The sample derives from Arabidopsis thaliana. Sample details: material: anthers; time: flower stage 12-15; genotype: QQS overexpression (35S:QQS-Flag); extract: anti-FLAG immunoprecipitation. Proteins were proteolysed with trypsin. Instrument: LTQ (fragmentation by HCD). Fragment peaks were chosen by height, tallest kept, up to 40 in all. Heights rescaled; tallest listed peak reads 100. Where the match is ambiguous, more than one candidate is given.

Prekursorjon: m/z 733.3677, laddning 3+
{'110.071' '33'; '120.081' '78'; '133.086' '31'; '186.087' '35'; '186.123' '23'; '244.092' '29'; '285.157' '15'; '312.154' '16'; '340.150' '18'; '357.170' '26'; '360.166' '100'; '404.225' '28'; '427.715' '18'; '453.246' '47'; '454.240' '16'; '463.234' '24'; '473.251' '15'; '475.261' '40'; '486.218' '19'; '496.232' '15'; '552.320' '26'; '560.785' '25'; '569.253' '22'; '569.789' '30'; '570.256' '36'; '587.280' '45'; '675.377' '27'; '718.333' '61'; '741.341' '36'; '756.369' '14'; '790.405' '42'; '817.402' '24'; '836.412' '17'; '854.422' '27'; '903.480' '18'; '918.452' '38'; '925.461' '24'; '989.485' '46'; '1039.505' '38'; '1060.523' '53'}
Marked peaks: 360.166 is y3 +HGF, 473.251 is y4 +L, 718.333 is y6 +MN, 817.402 is y7 +V, 918.452 is y8 +T, 989.485 is y9 +A, 1060.523 is y10 +A, 244.092 is b2 +QD, 486.218 is b4 +IE, 741.341 is b7 +TPG, 854.422 is b8 +L, 925.461 is b9 +A, 1039.505 is b10 +N, 340.150 is b3-NH3, 569.253 is b5-H2O, 836.412 is b8-H2O, 186.087 is AN internal, 285.157 is ANV internal, 453.246 is PGLAN internal, 496.232 is MNLH internal, 110.071 is imm(H), 120.081 is imm(F)
Sequence: QDIETPGLANVAATVMNLHGF
Estimated confidence: confident
Explained intensity: 62%
Bond coverage: 13 of 20
Measured neutral mass: 2197.081 Da
Order taken from the database: Q1-D2, I3-E4, T5-G7, M16-N17, H19-F21